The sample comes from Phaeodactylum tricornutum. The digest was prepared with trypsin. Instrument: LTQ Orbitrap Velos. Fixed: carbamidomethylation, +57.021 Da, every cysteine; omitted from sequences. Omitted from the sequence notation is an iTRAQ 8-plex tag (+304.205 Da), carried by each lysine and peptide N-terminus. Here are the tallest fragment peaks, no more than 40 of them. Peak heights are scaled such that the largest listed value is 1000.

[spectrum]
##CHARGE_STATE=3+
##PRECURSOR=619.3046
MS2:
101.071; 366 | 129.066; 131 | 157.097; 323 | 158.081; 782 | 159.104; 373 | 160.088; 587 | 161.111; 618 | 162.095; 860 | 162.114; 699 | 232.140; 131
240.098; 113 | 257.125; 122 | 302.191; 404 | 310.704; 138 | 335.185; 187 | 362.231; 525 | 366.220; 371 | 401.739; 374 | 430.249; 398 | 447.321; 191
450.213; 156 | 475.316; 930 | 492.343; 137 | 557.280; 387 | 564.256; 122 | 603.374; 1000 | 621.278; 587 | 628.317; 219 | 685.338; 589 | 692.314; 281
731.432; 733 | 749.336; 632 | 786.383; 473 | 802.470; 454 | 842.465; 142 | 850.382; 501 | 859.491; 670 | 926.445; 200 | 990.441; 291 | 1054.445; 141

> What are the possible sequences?
GLQQAGM[Oxidation]TGAGNAM[Oxidation]GR
Conf.: secure

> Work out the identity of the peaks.
y2 232.140, y4 450.213, y5 564.256, y6 621.278, y7 692.314, y8 749.336, y9 850.382, y11 1054.445, b1 362.231, b2 475.316, b3 603.374, b4 731.432, b5 802.470, b6 859.491, y6-CH4SO 557.280, y7-CH4SO 628.317, y8-CH4SO 685.338, y9-CH4SO 786.383, y11-CH4SO 990.441, b6-NH3 842.465, a2 447.321, int. AG 129.066, int. QQ 257.125, immonium Q 101.071

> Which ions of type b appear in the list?
b1, b2, b3, b4, b5 and b6.

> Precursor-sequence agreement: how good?
By calculation the m/z is 619.3067, which means an error of -3.4 ppm.